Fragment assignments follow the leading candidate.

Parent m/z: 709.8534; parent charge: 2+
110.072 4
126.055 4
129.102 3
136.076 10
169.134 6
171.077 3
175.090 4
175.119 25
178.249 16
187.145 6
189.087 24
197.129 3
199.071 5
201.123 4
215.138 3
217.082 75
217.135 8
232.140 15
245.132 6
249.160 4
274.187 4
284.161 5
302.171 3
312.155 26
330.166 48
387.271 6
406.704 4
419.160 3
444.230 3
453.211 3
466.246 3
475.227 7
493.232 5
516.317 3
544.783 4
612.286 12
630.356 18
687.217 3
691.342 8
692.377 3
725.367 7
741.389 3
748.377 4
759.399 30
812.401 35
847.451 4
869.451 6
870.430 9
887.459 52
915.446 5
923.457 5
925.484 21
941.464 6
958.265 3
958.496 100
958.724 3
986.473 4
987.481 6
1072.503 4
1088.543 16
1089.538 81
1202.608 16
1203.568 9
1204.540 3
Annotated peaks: y1 (175.119) | y2 (274.187) | y3 (387.271) | y4 (516.317) | y5 (630.356) | y6 (759.399) | y7 (887.459) | y7^2 (444.230) | y8 (958.496) | y9 (1089.538) | b2 (217.082) | b3 (330.166) | y6-H2O (741.389) | y7-H2O (869.451) | y7-NH3 (870.430) | y8-NH3 (941.464) | y9-NH3 (1072.503) | b2-H2O (199.071) | b3-H2O (312.155) | a2 (189.087) | a3 (302.171) | internal IM-CO (217.135) | internal IM (245.132)
Assignment: SEIMAQENELVR (99%)
Mods: none
Calculated monoisotopic mass: 1417.6871 Da
Error: +3.6 ppm
Explained intensity: 66%
Backbone bonds with an ion: 10 of 11
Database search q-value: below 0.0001
Observed mass: 1417.692 Da
Looks chimeric with: DTLYISLHQDGR, charge 2, m/z 709.36; its peaks: y2 (232.140) | y4 (475.227) | b4 (493.232) | y5 (612.286) | y6 (725.367) | y7 (812.401) | y8 (925.484) | y9 (1088.543)

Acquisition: Organism: Moorella thermoacetica ATCC 39073. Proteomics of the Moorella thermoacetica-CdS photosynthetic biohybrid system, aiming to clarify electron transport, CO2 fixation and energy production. Conditions of this sample: strain: ATCC 39073. The proteins underwent trypsin digestion. Data were collected with HCD fragmentation on Orbitrap Fusion Lumos.